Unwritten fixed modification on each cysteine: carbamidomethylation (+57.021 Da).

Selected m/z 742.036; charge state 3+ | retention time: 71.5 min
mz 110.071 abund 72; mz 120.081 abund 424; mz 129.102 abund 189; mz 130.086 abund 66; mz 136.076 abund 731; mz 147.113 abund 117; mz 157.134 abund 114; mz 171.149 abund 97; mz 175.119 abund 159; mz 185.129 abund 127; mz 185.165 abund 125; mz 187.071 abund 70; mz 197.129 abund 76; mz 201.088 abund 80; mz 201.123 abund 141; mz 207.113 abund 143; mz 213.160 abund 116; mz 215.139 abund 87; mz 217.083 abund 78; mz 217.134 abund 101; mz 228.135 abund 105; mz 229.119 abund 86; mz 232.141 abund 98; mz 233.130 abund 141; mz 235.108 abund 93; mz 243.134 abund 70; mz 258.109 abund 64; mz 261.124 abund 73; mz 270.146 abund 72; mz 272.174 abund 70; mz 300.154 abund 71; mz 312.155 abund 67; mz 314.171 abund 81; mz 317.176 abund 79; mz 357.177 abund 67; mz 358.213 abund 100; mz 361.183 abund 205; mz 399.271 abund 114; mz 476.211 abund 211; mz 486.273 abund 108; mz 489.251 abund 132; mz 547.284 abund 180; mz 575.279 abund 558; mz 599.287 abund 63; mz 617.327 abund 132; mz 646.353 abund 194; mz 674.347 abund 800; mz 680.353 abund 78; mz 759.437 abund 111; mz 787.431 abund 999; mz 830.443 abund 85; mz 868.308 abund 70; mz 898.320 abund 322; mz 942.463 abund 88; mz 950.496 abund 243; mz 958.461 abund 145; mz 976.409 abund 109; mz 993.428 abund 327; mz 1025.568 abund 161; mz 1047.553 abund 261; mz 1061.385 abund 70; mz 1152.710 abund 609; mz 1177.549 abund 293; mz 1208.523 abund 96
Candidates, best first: {"LAPFLQYDDNPYLVVDEGR": 0.99}
Chemical formula: C102H150N24O32; Theoretical neutral mass: 2223.0848 Da; Explained intensity: 54%; Bonds covered: 10 of 18; Residues the ladder does not order: L1-A2, P3-N10
Peak identities:
mz 110.071 abund 72 [n/a]; mz 120.081 abund 424 [Imm-F]; mz 129.102 abund 189 [n/a]; mz 130.086 abund 66 [n/a]; mz 136.076 abund 731 [Imm-Y]; mz 147.113 abund 117 [n/a]; mz 157.134 abund 114 [a2]; mz 171.149 abund 97 [n/a]; mz 175.119 abund 159 [y1]; mz 185.129 abund 127 [b2]; mz 185.165 abund 125 [int LV-28]; mz 187.071 abund 70 [int EG]; mz 197.129 abund 76 [n/a]; mz 201.088 abund 80 [n/a]; mz 201.123 abund 141 [n/a]; mz 207.113 abund 143 [n/a]; mz 213.160 abund 116 [int LV]; mz 215.139 abund 87 [n/a]; mz 217.083 abund 78 [n/a]; mz 217.134 abund 101 [n/a]; mz 228.135 abund 105 [n/a]; mz 229.119 abund 86 [n/a]; mz 232.141 abund 98 [y2]; mz 233.130 abund 141 [int PY-28]; mz 235.108 abund 93 [n/a]; mz 243.134 abund 70 [n/a]; mz 258.109 abund 64 [n/a]; mz 261.124 abund 73 [int PY]; mz 270.146 abund 72 [n/a]; mz 272.174 abund 70 [n/a]; mz 300.154 abund 71 [n/a]; mz 312.155 abund 67 [n/a]; mz 314.171 abund 81 [int VVD]; mz 317.176 abund 79 [n/a]; mz 357.177 abund 67 [n/a]; mz 358.213 abund 100 [int PFL]; mz 361.183 abund 205 [y3]; mz 399.271 abund 114 [n/a]; mz 476.211 abund 211 [y4]; mz 486.273 abund 108 [int PFLQ]; mz 489.251 abund 132 [n/a]; mz 547.284 abund 180 [n/a]; mz 575.279 abund 558 [y5]; mz 599.287 abund 63 [n/a]; mz 617.327 abund 132 [n/a]; mz 646.353 abund 194 [n/a]; mz 674.347 abund 800 [y6]; mz 680.353 abund 78 [n/a]; mz 759.437 abund 111 [n/a]; mz 787.431 abund 999 [y7]; mz 830.443 abund 85 [n/a]; mz 868.308 abund 70 [n/a]; mz 898.320 abund 322 [n/a]; mz 942.463 abund 88 [n/a]; mz 950.496 abund 243 [y8]; mz 958.461 abund 145 [n/a]; mz 976.409 abund 109 [n/a]; mz 993.428 abund 327 [n/a]; mz 1025.568 abund 161 [n/a]; mz 1047.553 abund 261 [y9]; mz 1061.385 abund 70 [n/a]; mz 1152.710 abund 609 [n/a]; mz 1177.549 abund 293 [b10]; mz 1208.523 abund 96 [n/a]

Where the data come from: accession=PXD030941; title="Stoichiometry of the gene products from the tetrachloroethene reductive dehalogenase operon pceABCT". Digested with trypsin. Instrument used: Orbitrap Exploris 480.